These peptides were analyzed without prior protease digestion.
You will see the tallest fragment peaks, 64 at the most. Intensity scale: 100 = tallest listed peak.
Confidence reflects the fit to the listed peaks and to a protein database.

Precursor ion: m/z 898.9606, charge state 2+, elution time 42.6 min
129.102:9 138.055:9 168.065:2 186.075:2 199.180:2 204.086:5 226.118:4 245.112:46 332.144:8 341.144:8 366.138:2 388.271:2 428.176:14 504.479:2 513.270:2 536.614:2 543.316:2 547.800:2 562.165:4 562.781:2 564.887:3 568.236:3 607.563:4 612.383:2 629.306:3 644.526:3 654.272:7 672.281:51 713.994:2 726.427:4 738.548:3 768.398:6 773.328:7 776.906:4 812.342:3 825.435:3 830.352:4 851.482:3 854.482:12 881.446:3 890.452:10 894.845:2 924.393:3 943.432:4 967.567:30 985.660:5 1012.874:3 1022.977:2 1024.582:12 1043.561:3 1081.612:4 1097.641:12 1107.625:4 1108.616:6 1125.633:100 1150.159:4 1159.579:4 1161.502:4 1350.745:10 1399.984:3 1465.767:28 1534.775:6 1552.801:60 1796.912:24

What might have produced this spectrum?
IQRTLNQLGTPQDSPE
Confidence: 0.99

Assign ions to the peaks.
PQ internal 226.118
y(2) 245.112
y(3) 332.144
PQD internal 341.144
PQDS internal 428.176
b(5) 612.383
y(6)-18 654.272
y(6) 672.281
b(6) 726.427
b(14)-17^2 768.398
y(7) 773.328
b(14)^2 776.906
y(8)-18 812.342
b(15)^2 825.435
y(8) 830.352
b(7) 854.482
precursor-17^2 890.452
y(9) 943.432
b(8) 967.567
b(9) 1024.582
a(10) 1097.641
b(10)-18 1107.625
b(10)-17 1108.616
b(10) 1125.633
b(12) 1350.745
b(13) 1465.767
b(14) 1552.801
precursor 1796.912

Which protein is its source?
Syntaxin-7 (STX7, Q3ZBT5), residues 32 to 47.